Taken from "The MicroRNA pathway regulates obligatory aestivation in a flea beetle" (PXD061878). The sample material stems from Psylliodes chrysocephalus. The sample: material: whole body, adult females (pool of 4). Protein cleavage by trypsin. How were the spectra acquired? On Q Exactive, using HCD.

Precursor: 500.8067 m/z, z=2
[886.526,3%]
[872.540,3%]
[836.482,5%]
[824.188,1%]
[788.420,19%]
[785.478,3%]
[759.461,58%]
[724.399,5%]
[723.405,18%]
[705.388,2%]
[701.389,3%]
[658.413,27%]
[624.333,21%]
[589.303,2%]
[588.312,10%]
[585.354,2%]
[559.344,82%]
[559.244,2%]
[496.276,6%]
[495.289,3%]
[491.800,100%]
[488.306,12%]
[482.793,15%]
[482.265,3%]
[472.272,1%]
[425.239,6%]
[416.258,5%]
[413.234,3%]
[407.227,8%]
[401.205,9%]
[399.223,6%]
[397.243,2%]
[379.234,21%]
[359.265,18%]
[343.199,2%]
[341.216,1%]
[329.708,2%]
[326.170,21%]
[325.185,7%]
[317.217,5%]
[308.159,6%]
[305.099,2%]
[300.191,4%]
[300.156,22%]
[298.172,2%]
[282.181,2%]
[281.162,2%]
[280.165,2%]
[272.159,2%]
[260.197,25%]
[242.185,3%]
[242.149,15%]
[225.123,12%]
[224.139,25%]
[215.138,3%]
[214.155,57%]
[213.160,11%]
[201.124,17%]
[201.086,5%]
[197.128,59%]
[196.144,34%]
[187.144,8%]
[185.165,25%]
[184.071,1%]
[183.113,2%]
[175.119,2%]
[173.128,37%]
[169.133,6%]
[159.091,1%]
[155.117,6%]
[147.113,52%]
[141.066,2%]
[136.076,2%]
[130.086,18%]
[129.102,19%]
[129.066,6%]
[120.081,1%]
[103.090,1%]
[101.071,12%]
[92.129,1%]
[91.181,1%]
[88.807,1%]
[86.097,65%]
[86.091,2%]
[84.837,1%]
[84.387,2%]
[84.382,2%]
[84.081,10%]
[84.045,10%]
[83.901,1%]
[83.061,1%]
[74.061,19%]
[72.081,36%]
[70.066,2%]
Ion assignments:
147.113: y(1) +K
260.197: y(2) +I
359.265: y(3) +V
488.306: y(4) +E
559.344: y(5) +A
658.413: y(6) +V
329.708: y(6)^2
759.461: y(7) +T
872.540: y(8) +L
242.149: b(2) +QL
343.199: b(3) +T
129.102: y(1)-H2O
130.086: y(1)-NH3
242.185: y(2)-H2O
224.139: b(2)-H2O
225.123: b(2)-NH3
325.185: b(3)-H2O
326.170: b(3)-NH3
425.239: b(4)-NH3
495.289: b(5)-H2O
496.276: b(5)-NH3
624.333: b(6)-H2O
723.405: b(7)-H2O
836.482: b(8)-H2O
101.071: a(1)
214.155: a(2)
491.800: prec-H2O^2
173.128: int. TV-CO
183.113: int. TV-H2O
187.144: int. LT-CO
197.128: int. LT-H2O
201.086: int. AE
201.124: int. TV
215.138: int. LT
272.159: int. TVA
300.156: int. VAE
399.223: int. VAEV
401.205: int. TVAE
72.081: imm V
74.061: imm T
84.045: imm E-H2O
84.081: imm K-NH3
86.097: imm L/I
Top hit: QLTVAEVIK (confident)
Chemical formula: C45H81N11O14
Mass error: +2.4 ppm
Matched intensity: 79%
Bonds covered: 8 of 8
Measured neutral mass: 999.599 Da
Residues the ladder does not order: none
Looks chimeric with: VLSIGDGIAR, charge 2, m/z 500.79; its peaks: y(1) 175.119, b(2) 213.160, b(3) 300.191, y(4) 416.258, y(6) 588.312, y(7) 701.389, y(8) 788.420